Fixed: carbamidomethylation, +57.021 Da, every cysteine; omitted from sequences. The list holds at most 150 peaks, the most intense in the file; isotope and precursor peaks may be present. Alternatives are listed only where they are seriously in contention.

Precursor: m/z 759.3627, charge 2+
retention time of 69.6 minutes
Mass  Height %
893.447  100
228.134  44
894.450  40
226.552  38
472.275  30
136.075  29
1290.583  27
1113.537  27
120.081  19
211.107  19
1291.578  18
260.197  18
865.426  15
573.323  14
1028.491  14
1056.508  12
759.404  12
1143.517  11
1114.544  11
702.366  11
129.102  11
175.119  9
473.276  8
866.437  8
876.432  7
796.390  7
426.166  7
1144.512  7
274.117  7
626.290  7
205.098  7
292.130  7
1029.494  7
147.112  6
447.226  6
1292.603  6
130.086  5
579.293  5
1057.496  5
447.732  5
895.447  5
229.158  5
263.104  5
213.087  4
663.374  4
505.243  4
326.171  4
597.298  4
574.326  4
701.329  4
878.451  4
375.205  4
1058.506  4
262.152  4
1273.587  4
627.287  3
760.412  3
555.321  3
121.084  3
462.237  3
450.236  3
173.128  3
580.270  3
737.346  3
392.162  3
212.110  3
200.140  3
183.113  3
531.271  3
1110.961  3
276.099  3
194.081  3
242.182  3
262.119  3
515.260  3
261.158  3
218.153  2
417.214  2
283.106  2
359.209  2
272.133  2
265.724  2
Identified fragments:
147.112	y1 +K
260.197	y2 +L
472.275	y4 +PD
573.323	y5 +T
702.366	y6 +E
865.426	y7 +Y
1028.491	y8 +Y
1290.583	y10 +FD
228.134	b2 +VQ
375.205	b3 +F
129.102	y1-H2O
130.086	y1-NH3
211.107	b2-NH3
200.140	a2
213.087	int. PD
263.104	int. FD
326.171	int. PDL
426.166	int. FDY
120.081	Imm-F
136.075	Imm-Y
121.084	Imm-F iso1
212.110	b2-NH3 iso1
473.276	y4 iso1
574.326	y5 iso1
866.437	y7 iso1
1029.494	y8 iso1
1291.578	y10 iso1
Peptide candidates: {"VQFDYYETPDLK": "99%"}
Modifications: none
Bonds covered: 9 of 11
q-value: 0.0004
From protein: Polysaccharide export protein (CBS1_08485, A0ABX5QT95)
Protein positions: 809-820
Protein's organism: Fervidobacterium changbaicum
Residues whose order the peaks leave open: V1-Q2, P9-D10

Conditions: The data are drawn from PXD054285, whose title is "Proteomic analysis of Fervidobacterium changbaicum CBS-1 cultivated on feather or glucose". The sample was prepared from Fervidobacterium changbaicum. Experimental condition: strain: CBS-1; genome: CP026721. Cleaved with trypsin. Instrument: Orbitrap Exploris 480.